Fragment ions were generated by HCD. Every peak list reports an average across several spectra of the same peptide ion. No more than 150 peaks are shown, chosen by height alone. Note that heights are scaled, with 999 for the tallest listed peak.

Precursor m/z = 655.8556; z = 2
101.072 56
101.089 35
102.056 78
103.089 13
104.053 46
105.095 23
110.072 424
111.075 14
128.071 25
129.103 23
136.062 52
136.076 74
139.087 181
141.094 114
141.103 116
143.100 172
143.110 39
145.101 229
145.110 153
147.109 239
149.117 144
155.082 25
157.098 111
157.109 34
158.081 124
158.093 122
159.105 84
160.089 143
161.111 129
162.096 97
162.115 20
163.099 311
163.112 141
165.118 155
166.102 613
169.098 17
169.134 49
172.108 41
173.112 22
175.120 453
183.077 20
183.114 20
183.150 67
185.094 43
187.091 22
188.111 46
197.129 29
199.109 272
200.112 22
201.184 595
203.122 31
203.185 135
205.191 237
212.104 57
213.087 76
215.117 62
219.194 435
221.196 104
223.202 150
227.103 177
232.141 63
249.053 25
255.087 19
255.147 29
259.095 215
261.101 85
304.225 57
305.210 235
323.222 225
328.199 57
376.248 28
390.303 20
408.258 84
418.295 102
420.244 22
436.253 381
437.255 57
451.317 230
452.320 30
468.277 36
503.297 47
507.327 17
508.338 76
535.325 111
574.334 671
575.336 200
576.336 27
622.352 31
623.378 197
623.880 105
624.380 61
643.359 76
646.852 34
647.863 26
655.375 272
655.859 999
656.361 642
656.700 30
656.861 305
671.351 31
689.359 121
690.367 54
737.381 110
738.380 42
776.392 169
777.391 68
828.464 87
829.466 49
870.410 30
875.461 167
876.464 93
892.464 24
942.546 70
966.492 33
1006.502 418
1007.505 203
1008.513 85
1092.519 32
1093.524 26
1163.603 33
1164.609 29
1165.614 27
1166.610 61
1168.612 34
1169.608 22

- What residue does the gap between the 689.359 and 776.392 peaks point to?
  For a gap of 87.033, the match is serine (S), with residue mass 87.032.

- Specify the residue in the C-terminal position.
  Arginine, written R.

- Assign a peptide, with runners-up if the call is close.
  (itraq8)-MVSN(deam)ASALGR
Confidence in the match: 0.99
Competing matches: nothing close

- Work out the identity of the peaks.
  [(175.120, "y1"), (232.141, "y2"), (503.297, "y5"), (574.334, "y6"), (689.359, "y7"), (776.392, "y8"), (875.461, "y9"), (436.253, "b1"), (535.325, "b2"), (622.352, "b3"), (737.381, "b4"), (966.492, "b7"), (157.109, "y1-18"), (158.093, "y1-17"), (215.117, "y2-17"), (328.199, "y3-17"), (671.351, "y7-18"), (408.258, "a1"), (507.327, "a2"), (646.852, "prec-18^2"), (655.859, "prec^2"), (104.053, "imm M"), (305.210, "whole tag"), (437.255, "b1 13C"), (575.336, "y6 13C"), (576.336, "y6 13C2"), (656.361, "prec^2 13C"), (656.861, "prec^2 13C2"), (690.367, "y7 13C"), (738.380, "b4 13C"), (777.391, "y8 13C"), (876.464, "y9 13C")]